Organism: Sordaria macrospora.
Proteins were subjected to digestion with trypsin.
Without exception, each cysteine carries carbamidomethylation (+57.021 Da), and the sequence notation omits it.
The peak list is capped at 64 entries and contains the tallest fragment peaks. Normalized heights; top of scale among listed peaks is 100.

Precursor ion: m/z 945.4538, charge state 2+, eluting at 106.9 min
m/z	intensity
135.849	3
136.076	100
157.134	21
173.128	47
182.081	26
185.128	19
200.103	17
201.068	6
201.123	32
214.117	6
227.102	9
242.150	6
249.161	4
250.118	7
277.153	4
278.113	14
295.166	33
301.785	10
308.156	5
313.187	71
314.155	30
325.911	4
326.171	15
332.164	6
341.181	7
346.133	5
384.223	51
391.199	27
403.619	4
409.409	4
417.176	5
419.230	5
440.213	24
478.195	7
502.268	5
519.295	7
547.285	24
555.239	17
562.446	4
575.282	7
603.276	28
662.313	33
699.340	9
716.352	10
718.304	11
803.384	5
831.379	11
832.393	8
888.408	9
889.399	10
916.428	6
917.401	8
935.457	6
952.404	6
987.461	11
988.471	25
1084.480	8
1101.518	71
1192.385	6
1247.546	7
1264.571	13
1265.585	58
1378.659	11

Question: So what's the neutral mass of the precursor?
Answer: Multiplying (m/z − 1.00728) by 2 gives a neutral mass of 1888.893 Da.

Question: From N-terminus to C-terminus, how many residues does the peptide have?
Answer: The peptide has 16 residues.

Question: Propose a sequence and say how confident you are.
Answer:
1) ALQAYDPEVNYLMSLY	99%

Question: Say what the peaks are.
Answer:
immonium Y	136.076
a2	157.134
internal SL-CO	173.128
y1	182.081
b2	185.128
internal QA	200.103
internal SL	201.123
internal VN	214.117
internal PE	227.102
internal LQ	242.150
internal NY-CO	250.118
y2-H2O	277.153
internal NY	278.113
y2	295.166
b3	313.187
internal LMS-H2O	314.155
internal PEV	326.171
internal LMS	332.164
b4	384.223
internal NYL	391.199
internal PEVN	440.213
internal QAYD	478.195
a5	519.295
b5	547.285
internal PEVNY	603.276
b6	662.313
b8	888.408
b10	1101.518
b11-NH3	1247.546
b11	1264.571

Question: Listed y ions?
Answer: y1 and y2.

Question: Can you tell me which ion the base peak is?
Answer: m/z: 136.076 | Ion: immonium Y | Description: the immonium ion of tyrosine

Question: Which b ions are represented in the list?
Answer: b2, b3, b4, b5, b6, b8, b10 and b11.